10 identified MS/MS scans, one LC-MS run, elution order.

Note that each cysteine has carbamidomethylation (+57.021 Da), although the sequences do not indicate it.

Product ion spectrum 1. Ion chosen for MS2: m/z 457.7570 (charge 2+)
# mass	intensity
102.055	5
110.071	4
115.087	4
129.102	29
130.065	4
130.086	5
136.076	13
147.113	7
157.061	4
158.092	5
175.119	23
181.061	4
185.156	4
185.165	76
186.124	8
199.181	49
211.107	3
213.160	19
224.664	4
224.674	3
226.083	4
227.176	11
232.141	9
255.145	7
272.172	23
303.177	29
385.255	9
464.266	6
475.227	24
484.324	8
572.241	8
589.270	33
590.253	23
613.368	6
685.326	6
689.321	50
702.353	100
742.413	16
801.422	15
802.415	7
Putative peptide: LVLNNEGR
Confidence: very strong
Next best: none
Monoisotopic mass: 913.4981 Da
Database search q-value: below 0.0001
Precursor neutral mass: 913.499 Da
Peak assignments:
Imm-E: 102.055
y1-NH3: 158.092
y1: 175.119
a2: 185.165
b2: 213.160
y2: 232.141
y4: 475.227
y5-NH3: 572.241
y5: 589.270
y6-NH3: 685.326
y6: 702.353
y7: 801.422

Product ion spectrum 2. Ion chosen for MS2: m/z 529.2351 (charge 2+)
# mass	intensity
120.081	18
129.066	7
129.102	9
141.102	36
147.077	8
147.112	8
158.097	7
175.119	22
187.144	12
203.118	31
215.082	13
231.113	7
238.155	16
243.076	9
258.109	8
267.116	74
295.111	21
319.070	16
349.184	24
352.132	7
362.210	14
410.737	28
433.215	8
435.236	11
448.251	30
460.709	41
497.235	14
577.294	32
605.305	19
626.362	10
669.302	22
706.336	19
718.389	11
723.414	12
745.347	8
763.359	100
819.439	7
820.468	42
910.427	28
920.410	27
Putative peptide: M[+15.9949]FGEEVSSR
Confidence: very strong
Next best: none
Monoisotopic mass: 1056.4546 Da
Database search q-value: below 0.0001
Precursor neutral mass: 1056.456 Da
Peak assignments:
Imm-F: 120.081
y1: 175.119
b2-CH4SO: 231.113
a2: 267.116
b2: 295.111
y3: 349.184
b3: 352.132
y4: 448.251
prec-CH4SO++: 497.235
y5: 577.294
y6: 706.336
y7-H2O: 745.347
y7: 763.359
y8: 910.427

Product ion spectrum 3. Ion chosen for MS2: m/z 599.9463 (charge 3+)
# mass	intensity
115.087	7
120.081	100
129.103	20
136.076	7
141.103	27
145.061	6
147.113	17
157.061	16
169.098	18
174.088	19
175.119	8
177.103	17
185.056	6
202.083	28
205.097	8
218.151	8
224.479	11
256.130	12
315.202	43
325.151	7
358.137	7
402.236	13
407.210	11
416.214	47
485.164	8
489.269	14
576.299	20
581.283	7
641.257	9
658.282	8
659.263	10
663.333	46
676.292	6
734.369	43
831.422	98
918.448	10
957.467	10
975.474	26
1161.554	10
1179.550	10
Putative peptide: NSSSSGVGFGSPASSSSPAK
Confidence: very strong
Next best: none
Monoisotopic mass: 1796.8177 Da
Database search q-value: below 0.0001
Precursor neutral mass: 1796.817 Da
Peak assignments:
Imm-F: 120.081
y1-H2O: 129.103
int PA-CO: 141.103
int SG: 145.061
y1: 147.113
int PA: 169.098
a2: 174.088
int GF-CO: 177.103
b2-NH3: 185.056
b2: 202.083
int GF: 205.097
y2: 218.151
int SPA: 256.130
y3: 315.202
b4-H2O: 358.137
y4: 402.236
y9-H2O++: 407.210
y9++: 416.214
y5: 489.269
y6: 576.299
y13-H2O++: 581.283
b8-H2O: 658.282
b8-NH3: 659.263
y7: 663.333
b8: 676.292
y8: 734.369
y9: 831.422
y10: 918.448
y11-H2O: 957.467
y11: 975.474
y13-H2O: 1161.554

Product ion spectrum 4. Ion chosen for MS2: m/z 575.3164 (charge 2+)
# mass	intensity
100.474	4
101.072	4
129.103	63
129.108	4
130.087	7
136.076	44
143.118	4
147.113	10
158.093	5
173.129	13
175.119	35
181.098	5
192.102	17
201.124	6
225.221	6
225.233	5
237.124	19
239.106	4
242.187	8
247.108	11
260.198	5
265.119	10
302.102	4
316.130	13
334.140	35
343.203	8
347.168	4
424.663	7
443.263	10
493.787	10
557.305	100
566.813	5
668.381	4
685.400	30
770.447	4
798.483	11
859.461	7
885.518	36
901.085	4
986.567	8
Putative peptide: YTSIKPLGDR
Confidence: very strong
Next best: none
Monoisotopic mass: 1148.6190 Da
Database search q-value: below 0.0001
Precursor neutral mass: 1148.618 Da
Peak assignments:
Imm-Y: 136.076
y1-NH3: 158.093
int SI-CO: 173.129
y1: 175.119
int SI: 201.124
a2: 237.124
int IK: 242.187
b2-H2O: 247.108
b2: 265.119
b3-H2O: 334.140
y6++: 343.203
y3: 347.168
y8++: 443.263
y9++: 493.787
y5: 557.305
y6: 685.400
y7: 798.483
y8: 885.518
y9: 986.567

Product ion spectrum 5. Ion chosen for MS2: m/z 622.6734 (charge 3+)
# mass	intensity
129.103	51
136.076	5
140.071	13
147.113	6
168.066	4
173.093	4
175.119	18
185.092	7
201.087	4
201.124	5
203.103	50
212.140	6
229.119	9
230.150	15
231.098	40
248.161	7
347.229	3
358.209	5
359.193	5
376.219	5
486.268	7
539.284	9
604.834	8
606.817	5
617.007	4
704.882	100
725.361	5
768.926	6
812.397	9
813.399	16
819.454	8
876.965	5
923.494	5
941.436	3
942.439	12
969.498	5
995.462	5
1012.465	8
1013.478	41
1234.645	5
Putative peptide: LDTKPVSRPVASEPVDR
Confidence: very strong
Next best: none
Monoisotopic mass: 1865.0007 Da
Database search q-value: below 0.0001
Precursor neutral mass: 1864.998 Da
Peak assignments:
y1: 175.119
a2: 201.124
b2: 229.119
y4: 486.268
y11++: 606.817
y13++: 704.882
y14++: 768.926
y15++: 819.454
y16++: 876.965
y9: 969.498

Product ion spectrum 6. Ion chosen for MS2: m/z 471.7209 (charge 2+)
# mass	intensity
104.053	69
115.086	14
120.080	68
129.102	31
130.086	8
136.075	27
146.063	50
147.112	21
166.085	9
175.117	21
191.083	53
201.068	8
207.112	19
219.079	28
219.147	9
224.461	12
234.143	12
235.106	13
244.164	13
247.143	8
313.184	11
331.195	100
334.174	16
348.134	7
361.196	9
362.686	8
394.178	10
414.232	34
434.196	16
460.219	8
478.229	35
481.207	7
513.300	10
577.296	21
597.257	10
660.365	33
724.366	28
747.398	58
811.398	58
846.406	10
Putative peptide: MSFVM[+15.9949]PSK
Confidence: strong
Next best: none
Monoisotopic mass: 941.4351 Da
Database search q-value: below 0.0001
Precursor neutral mass: 941.427 Da
Peak assignments:
Imm-M: 104.053
Imm-F: 120.080
y1-H2O: 129.102
y1-NH3: 130.086
y1: 147.112
a2: 191.083
b2-H2O: 201.068
int SF-CO: 207.112
b2: 219.079
int FV-CO: 219.147
y2: 234.143
int SF: 235.106
int FV: 247.143
y3-H2O: 313.184
y3: 331.195
int SFV: 334.174
b3-H2O: 348.134
y6++: 362.686
int FVM[+15.9949]: 394.178
y4-CH4SO: 414.232
y4-H2O: 460.219
y4: 478.229
int SFVM[+15.9949]: 481.207
y5-CH4SO: 513.300
y5: 577.296
y6-CH4SO: 660.365
y6: 724.366
y7-CH4SO: 747.398
y7: 811.398

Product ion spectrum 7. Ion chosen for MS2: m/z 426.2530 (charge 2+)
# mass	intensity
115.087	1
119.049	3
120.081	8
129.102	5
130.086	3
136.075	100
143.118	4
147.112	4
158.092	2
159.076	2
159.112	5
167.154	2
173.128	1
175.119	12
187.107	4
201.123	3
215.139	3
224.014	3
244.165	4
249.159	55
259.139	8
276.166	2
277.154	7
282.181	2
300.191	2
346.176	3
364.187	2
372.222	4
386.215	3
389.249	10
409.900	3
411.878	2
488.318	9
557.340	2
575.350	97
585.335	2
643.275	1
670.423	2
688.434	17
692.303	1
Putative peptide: YLSVLTR
Confidence: very strong
Next best: none
Monoisotopic mass: 850.4913 Da
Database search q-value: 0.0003
Precursor neutral mass: 850.491 Da
Peak assignments:
Imm-Y: 136.075
y1-NH3: 158.092
int SV-CO: 159.112
int LS-CO: 173.128
y1: 175.119
int SV: 187.107
int LS: 201.123
int LT: 215.139
a2: 249.159
y2: 276.166
b2: 277.154
int LSV-H2O: 282.181
int LSV: 300.191
b3-H2O: 346.176
b3: 364.187
y3-NH3: 372.222
y3: 389.249
y4: 488.318
y5-H2O: 557.340
y5: 575.350
y6-H2O: 670.423
y6: 688.434

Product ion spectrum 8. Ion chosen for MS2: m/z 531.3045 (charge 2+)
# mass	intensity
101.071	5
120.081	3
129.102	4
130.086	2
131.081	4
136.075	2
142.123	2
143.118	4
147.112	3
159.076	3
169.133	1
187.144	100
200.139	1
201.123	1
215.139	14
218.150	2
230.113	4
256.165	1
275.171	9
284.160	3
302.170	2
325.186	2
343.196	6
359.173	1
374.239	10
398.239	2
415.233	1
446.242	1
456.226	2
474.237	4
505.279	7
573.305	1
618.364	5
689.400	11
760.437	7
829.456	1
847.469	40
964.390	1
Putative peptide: TLSAALMVGAK
Confidence: very strong
Next best: none
Monoisotopic mass: 1060.5951 Da
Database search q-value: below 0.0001
Precursor neutral mass: 1060.594 Da
Peak assignments:
y1-H2O: 129.102
y1-NH3: 130.086
int SA-CO: 131.081
y1: 147.112
int SA: 159.076
a2: 187.144
y2-H2O: 200.139
y2-NH3: 201.123
b2: 215.139
y2: 218.150
int SAA: 230.113
int AAL: 256.165
y3: 275.171
b3-H2O: 284.160
b3: 302.170
int LSAA: 343.196
int MVGA: 359.173
y4: 374.239
y9-H2O++: 415.233
y5: 505.279
y6: 618.364
y7: 689.400
y8: 760.437
y9-H2O: 829.456
y9: 847.469

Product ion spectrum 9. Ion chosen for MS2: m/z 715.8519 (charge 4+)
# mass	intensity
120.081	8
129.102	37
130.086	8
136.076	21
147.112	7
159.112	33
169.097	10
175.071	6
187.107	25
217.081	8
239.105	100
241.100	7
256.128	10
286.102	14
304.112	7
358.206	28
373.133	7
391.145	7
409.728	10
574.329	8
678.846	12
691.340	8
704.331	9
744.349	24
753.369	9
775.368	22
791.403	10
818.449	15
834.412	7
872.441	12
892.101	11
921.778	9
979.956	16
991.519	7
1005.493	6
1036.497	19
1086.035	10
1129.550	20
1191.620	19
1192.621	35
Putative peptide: VSSSELSVLDEEKEEEVVKGEAEPNK
Confidence: strong
Next best: none
Monoisotopic mass: 2859.3873 Da
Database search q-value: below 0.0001
Precursor neutral mass: 2859.378 Da
Peak assignments:
y1-H2O: 129.102
y1-NH3: 130.086
y1: 147.112
a2: 159.112
b2-H2O: 169.097
b2: 187.107
b3-H2O: 256.128
int SSE-H2O: 286.102
int SSE: 304.112
y3: 358.206
int SSSE: 391.145
y18+++: 691.340
y7: 744.349
y20+++: 753.369
y8: 872.441
y24+++: 892.101
y17++: 979.956
y18++: 1036.497
y19++: 1086.035
y20++: 1129.550

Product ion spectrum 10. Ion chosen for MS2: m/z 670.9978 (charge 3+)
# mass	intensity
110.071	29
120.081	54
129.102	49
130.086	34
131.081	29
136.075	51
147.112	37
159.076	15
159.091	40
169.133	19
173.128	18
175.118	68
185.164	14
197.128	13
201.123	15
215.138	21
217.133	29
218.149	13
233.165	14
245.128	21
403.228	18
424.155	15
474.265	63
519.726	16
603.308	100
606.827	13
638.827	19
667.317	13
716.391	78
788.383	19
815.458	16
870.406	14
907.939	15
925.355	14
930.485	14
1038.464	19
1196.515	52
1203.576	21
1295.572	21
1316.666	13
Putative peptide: ASIGDNHLSDADVLEAIDR
Confidence: very strong
Next best: none
Monoisotopic mass: 2009.9654 Da
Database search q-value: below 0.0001
Precursor neutral mass: 2009.972 Da
Peak assignments:
Imm-H: 110.071
a2: 131.081
b2: 159.076
int SI-CO: 173.128
y1: 175.118
int SI: 201.123
y3: 403.228
int GDNH: 424.155
y4: 474.265
y5: 603.308
y6: 716.391
y7: 815.458
y16++: 870.406
y8: 930.485
b12: 1196.515
y11: 1203.576
b13: 1295.572
y12: 1316.666

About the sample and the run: The study asks how loss of mitochondrial tRNA and ribosomal protein genes has reshaped the mitochondrial translation machinery, by comparing proteomes of purified mitochondria, purified chloroplasts and total leaf tissue across flowering plants with different mitochondrial gene content. Two biological replicates were taken per species and sample type. This subset holds the Arabidopsis thaliana purified chloroplast replicates. Conditions of this sample: organism: Arabidopsis thaliana; strain: Col-0; material: purified chloroplasts from rosette leaves; time: about 9 weeks after sowing; medium: potting mix, short day (10 h light); extract: PreOmics iST lysis, S-trap tryptic digest. enzyme=trypsin. For these measurements the instrument was Q Exactive HF and fragmentation was done by HCD.